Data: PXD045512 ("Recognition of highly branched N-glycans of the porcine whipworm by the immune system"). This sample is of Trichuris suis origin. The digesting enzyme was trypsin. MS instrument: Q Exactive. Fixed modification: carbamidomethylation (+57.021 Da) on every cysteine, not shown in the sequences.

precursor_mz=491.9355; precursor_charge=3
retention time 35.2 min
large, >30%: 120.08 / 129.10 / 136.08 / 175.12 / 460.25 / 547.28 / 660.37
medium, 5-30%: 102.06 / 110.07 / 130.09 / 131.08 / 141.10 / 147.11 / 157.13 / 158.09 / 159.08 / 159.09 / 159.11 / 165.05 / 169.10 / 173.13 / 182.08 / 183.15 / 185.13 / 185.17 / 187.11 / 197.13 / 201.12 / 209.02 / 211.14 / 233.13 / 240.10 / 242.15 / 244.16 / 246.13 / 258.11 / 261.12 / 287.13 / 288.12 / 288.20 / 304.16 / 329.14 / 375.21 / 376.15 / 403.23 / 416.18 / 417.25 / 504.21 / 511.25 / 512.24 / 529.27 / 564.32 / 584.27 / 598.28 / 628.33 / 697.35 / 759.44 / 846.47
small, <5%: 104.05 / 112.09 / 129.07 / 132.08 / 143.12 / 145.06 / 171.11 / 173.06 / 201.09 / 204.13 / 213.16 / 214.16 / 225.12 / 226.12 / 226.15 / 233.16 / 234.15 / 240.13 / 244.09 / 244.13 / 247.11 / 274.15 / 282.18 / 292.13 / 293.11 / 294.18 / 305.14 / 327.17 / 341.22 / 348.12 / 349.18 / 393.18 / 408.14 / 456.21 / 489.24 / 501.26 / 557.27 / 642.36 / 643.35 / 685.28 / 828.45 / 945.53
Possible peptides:
1) SAEQIVSVLSGVER (firm, 99%)
Modified residues: none
Formula: C62H108N18O23
Explained intensity: 53%
Bonds covered: 12 of 13
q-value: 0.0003
Protein: Acyl-CoA thioesterase II (M513_01163, A0A085NN45)
Location: 14-27
Order taken from the database: S1-A2
Peak labels:
102.06,Imm-E
112.09,Imm-R-NH3
131.08,a2
145.06,int(SG)
158.09,y1-NH3
159.08,b2
159.11,int(VS-CO)
169.10,int(VS-H2O)
173.13,int(LS-CO)
175.12,y1
185.17,int(IV-CO)
187.11,int(VS)
201.09,int(AE)
201.12,int(LS)
213.16,int(IV)
214.16,int(QI-CO)
226.12,int(SGV-H2O)
240.10,int(EQ-H2O)
242.15,int(QI)
244.13,int(SGV)
258.11,int(EQ)
274.15,y5++
287.13,y2-NH3
288.12,b3
304.16,y2
329.14,int(AEQ)
341.22,int(QIV)
403.23,y3
416.18,b4
460.25,y4
501.26,a5
511.25,b5-H2O
512.24,b5-NH3
529.27,b5
547.28,y5
628.33,b6
642.36,y6-H2O
643.35,y6-NH3
660.37,y6
697.35,b7-H2O
759.44,y7
828.45,y8-H2O
846.47,y8
945.53,y9